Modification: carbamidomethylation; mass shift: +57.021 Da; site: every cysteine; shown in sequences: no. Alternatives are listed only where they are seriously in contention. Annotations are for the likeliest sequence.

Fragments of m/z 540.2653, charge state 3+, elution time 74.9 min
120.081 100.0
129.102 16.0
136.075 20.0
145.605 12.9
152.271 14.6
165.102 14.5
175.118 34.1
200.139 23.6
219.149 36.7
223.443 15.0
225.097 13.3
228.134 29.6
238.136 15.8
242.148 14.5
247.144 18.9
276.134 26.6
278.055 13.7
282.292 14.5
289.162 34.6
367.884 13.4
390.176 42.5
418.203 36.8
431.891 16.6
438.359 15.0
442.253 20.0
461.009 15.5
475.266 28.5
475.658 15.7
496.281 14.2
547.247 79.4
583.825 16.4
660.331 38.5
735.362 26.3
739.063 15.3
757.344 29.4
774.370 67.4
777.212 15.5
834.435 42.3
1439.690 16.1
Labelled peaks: 175.118: y1 +R, 289.162: y2 +N, 418.203: y3 +E, 547.247: y4 +E, 660.331: y5 +I, 774.370: y6 +N, 276.134: b2 +FQ, 390.176: b3 +N, 757.344: y6-NH3, 200.139: internal NI-CO, 228.134: internal NI, 120.081: F immonium
Best candidate: FQNINVENIEENR (prob. 0.99)
Modified residues: none; Theoretical neutral mass: 1617.7747 Da; Error: -0.4 ppm; Explained intensity: 52%; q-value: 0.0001; Taxon: Sparus aurata; Measured neutral mass: 1617.774 Da; Stretches of unproven order: F1-Q2, I4-E7

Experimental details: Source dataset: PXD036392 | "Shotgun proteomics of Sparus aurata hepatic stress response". The sample was taken from Sparus aurata. Recorded for this sample: material: liver; trial: overcrowding; time: 54 days. The proteins underwent trypsin digestion. Spectra were acquired on Q Exactive.